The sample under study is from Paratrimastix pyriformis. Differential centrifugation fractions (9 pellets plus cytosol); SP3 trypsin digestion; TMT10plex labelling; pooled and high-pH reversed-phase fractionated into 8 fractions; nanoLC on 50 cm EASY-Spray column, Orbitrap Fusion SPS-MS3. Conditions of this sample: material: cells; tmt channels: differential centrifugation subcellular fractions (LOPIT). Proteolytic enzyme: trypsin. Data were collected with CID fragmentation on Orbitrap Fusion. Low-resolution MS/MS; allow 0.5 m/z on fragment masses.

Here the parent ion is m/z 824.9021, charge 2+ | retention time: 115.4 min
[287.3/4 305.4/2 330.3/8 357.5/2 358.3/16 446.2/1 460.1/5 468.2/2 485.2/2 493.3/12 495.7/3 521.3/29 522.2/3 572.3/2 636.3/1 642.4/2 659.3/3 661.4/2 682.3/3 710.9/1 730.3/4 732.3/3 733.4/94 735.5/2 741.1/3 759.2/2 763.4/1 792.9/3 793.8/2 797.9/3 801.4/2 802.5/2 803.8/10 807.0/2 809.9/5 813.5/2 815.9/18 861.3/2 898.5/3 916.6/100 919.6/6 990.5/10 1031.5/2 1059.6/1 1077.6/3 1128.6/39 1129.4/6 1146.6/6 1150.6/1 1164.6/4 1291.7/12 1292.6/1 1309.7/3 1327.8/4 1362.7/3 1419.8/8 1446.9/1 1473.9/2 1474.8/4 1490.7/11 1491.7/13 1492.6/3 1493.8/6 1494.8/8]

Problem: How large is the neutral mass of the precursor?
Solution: 1647.790 Da, from (m/z − 1.00728) × 2.

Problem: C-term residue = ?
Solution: It is arginine (R).

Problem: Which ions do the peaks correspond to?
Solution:
659.3  y(5)
730.3  y(6) +A
916.6  y(7) +W
1031.5  y(8) +D
1128.6  y(9) +P
1291.7  y(10) +Y
1362.7  y(11) +A
287.3  b(1) +[+229.1629]-G
358.3  b(2) +A
521.3  b(3) +Y
733.4  b(5) +PD
919.6  b(6) +W
990.5  b(7) +A
1077.6  b(8) +S
1164.6  b(9) +S
1327.8  b(10) +Y
1474.8  b(11) +F
468.2  y(3)-NH3
642.4  y(5)-NH3
898.5  y(7)-H2O
1059.6  b(8)-H2O
1146.6  b(9)-H2O
1309.7  b(10)-H2O
330.3  a(2)
493.3  a(3)
815.9  precursor-H2O++
522.2  b(3) 13C
1129.4  y(9) 13C
1292.6  y(10) 13C

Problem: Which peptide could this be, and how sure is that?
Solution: {"[+229.1629]-GAYPDWASSYFR": "secure, 99%"}

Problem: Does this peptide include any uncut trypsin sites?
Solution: None.

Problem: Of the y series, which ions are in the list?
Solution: y5, y6, y7, y8, y9, y10 and y11.